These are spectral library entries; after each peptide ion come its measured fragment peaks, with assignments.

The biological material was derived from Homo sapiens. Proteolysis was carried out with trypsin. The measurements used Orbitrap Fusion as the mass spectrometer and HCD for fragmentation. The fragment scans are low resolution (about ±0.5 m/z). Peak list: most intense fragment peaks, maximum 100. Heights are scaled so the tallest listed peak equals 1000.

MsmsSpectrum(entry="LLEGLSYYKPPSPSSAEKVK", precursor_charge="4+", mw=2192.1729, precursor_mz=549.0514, peaks=[(129.13, 976, "y1-18"), (136.09, 906, "immonium Y"), (147.11, 244, "y1"), (175.18, 287), (187.12, 271), (199.18, 1000, "a2"), (200.16, 269), (215.18, 302), (227.13, 419, "b2"), (233.26, 409), (243.21, 233), (261.17, 307), (300.23, 220), (318.38, 166), (341.25, 113), (367.18, 107), (369.24, 219), (374.25, 102, "y3"), (423.30, 146, "y8^2"), (423.96, 133), (485.37, 223, "y4-18"), (486.33, 200), (487.38, 249), (488.35, 126), (508.48, 190), (540.32, 345), (564.00, 519, "y11^2"), (565.01, 210), (610.53, 319), (611.46, 178), (627.98, 237, "y12^2"), (635.40, 174), (683.40, 207, "b19^3"), (692.44, 216), (714.55, 157, "b13-18^2"), (715.33, 116), (723.37, 119, "b13^2"), (748.47, 128, "y7"), (764.41, 114), (791.15, 269, "y14^2"), (804.45, 261), (834.63, 392, "y15^2"), (835.44, 138), (845.51, 152, "y8"), (853.54, 183), (867.45, 193), (919.77, 141, "y17^2"), (932.59, 92, "y9"), (933.59, 153), (934.46, 64), (993.56, 159), (994.57, 136), (1015.55, 111), (1016.59, 73), (1017.58, 54), (1029.56, 59, "y10"), (1030.56, 62), (1077.41, 38), (1109.66, 47, "y11-17"), (1122.67, 64), (1123.66, 46), (1126.63, 316, "y11"), (1127.68, 320), (1128.72, 104), (1210.77, 14), (1219.60, 23), (1220.72, 42), (1236.66, 15), (1240.77, 15), (1254.75, 19, "y12"), (1417.75, 16, "y13")])
Confidence: confident

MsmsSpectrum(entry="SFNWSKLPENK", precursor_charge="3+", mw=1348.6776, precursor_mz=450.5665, peaks=[(120.22, 160, "immonium F"), (129.19, 398, "y1-18"), (130.15, 198), (136.15, 208), (159.13, 175, "immonium W"), (185.22, 1000), (207.18, 856, "a2"), (213.21, 278), (244.19, 172, "y2-17 or y4^2"), (248.22, 267), (261.19, 192, "y2"), (277.17, 174), (301.20, 85), (341.17, 46), (372.29, 55, "y3-18"), (376.25, 82), (388.32, 39), (390.26, 40, "y3"), (411.28, 335), (441.44, 118), (485.35, 68), (487.30, 359, "y4"), (488.22, 102, "y4 M+1"), (501.37, 67, "y8^2"), (506.50, 54), (516.36, 57), (524.34, 151), (558.51, 75, "y9^2"), (587.46, 60), (600.41, 107, "y5"), (643.47, 58), (669.37, 53), (687.42, 764), (688.41, 578), (689.41, 126), (711.55, 33), (728.50, 50, "y6"), (729.42, 32), (786.47, 274), (787.47, 110), (798.47, 30, "y7-17"), (801.53, 22), (815.51, 158, "y7"), (816.47, 76, "y7 M+1"), (836.37, 14), (839.42, 14), (855.60, 14), (965.46, 12), (1001.59, 21, "y8"), (1002.64, 10, "y8 M+1")])
Confidence: confident